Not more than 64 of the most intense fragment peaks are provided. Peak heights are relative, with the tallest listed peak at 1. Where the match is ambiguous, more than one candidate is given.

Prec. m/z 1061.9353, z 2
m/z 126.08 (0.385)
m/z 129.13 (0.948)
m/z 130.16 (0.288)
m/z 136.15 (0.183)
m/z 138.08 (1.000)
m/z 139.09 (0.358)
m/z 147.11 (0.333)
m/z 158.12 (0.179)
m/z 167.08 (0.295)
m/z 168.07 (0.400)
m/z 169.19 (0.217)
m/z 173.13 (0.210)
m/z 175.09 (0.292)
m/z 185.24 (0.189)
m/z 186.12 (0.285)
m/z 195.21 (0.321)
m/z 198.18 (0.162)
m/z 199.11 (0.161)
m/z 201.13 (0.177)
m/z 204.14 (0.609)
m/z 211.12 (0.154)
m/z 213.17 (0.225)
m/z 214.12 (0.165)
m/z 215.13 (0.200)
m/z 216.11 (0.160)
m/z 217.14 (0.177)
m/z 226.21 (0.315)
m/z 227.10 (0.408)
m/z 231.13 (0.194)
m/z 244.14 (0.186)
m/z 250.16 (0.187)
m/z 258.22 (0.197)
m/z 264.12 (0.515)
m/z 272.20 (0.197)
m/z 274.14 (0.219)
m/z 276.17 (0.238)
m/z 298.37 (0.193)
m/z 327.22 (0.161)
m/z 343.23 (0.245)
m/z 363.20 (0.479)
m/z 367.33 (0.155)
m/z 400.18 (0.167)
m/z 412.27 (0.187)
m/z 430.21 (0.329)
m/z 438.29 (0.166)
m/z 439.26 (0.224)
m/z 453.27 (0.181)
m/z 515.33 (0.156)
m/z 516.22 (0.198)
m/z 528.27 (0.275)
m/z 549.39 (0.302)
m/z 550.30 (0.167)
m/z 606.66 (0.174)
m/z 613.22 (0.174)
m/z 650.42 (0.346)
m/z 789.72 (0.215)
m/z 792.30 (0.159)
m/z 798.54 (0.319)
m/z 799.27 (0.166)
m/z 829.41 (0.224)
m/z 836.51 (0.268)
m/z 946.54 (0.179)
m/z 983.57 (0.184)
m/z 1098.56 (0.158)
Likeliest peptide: no peptide assigned
Observed mass: 2121.856 Da

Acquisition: organism=Mus musculus. MS instrument: Orbitrap Fusion Lumos. Expect fragment mass errors of up to 0.5 m/z.